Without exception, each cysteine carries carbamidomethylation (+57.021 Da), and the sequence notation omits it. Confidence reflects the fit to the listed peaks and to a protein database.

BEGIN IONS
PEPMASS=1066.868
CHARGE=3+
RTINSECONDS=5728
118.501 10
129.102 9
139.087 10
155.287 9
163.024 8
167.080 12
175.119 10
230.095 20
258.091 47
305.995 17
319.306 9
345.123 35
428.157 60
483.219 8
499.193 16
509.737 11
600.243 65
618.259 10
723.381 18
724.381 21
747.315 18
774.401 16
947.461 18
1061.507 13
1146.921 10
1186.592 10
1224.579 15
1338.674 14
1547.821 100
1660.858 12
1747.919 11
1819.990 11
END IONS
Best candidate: (+26)-CASTATFVTAGSSLASLPILYNGTEEQKQK
ID confidence: 0.40
Next best: other (0.60)
Marked peaks: 129.102 [y1-H2O], 230.095 [a2], 258.091 [b2], 345.123 [b3], 428.157 [b4-H2O], 499.193 [b5-H2O], 600.243 [b6-H2O], 618.259 [b6], 747.315 [b7-H2O], 774.401 [y13^2], 947.461 [y8], 1061.507 [y9], 1224.579 [y10], 1547.821 [y13], 1660.858 [y14], 1747.919 [y15]

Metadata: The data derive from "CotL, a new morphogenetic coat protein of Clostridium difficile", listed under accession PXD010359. In terms of species, the sample is from Clostridioides difficile 630. Recorded for this sample: strain: 630; material: spores; extract: total spore proteins, urea 8 M. Digested with trypsin. Spectra from Q Exactive HF, fragmentation method HCD.